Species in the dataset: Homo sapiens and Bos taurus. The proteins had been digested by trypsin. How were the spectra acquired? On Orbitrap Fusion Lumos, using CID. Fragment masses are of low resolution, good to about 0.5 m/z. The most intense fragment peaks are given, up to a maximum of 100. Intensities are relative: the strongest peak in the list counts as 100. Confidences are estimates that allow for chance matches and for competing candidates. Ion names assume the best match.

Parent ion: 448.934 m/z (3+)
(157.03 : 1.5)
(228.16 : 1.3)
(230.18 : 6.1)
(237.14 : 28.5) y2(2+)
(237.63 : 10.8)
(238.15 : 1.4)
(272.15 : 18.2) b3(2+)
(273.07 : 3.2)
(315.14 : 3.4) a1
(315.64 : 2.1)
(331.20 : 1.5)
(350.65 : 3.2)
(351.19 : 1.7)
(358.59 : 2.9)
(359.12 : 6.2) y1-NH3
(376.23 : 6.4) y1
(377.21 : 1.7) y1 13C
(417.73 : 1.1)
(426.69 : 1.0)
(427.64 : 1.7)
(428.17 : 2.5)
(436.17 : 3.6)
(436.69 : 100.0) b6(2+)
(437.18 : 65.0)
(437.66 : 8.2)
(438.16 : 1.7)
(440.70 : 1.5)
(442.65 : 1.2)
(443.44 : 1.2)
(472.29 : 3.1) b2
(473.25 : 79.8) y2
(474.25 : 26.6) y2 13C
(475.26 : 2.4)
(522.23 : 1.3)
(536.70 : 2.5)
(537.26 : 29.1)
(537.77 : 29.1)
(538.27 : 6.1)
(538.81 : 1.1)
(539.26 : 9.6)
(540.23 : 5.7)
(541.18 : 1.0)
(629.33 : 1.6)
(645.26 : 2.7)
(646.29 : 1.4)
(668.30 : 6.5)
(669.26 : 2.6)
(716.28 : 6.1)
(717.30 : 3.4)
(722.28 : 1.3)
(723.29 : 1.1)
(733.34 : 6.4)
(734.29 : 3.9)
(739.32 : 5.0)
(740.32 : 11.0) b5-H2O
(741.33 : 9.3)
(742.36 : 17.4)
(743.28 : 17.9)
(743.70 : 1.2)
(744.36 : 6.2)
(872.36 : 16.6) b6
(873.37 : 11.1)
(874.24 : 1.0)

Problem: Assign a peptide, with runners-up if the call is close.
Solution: (tmt)-LEATNNPK(tmt) - 0.90

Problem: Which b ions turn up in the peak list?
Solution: b2, b3 and b6.